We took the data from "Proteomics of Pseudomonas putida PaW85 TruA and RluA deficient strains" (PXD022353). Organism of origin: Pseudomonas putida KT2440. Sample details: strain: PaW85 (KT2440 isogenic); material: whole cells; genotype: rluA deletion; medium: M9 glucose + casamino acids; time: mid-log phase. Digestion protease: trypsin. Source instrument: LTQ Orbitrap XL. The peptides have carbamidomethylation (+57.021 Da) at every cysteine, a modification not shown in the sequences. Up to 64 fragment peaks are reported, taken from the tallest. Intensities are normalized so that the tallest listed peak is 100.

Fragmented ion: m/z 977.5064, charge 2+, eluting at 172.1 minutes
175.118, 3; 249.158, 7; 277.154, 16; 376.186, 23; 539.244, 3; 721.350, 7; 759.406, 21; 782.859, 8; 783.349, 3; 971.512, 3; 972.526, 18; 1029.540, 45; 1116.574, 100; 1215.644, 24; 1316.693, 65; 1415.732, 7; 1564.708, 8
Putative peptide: FDIYVTVSGGGVSGQAGAIR (90%)
Mods: none
Chemical formula: C86H136N24O28
Precursor error: +1.4 ppm
Share of listed intensity explained: 94%
Protein match: Small ribosomal subunit protein uS9 (rpsI, Q88N96)
Protein positions: 61-80
Species: Pseudomonas putida
Neutral mass: 1952.998 Da
Stretches of unproven order: F1-I3, G10-V12, S13-I19
Peak assignments: {"y1": 175.12, "y8": 759.41, "y11": 972.53, "y12": 1029.54, "y13": 1116.57, "y14": 1215.64, "y15": 1316.69, "y16": 1415.73, "b3": 376.19, "b4": 539.24, "b6-H2O": 721.35, "IY-CO internal": 249.16, "IY internal": 277.15}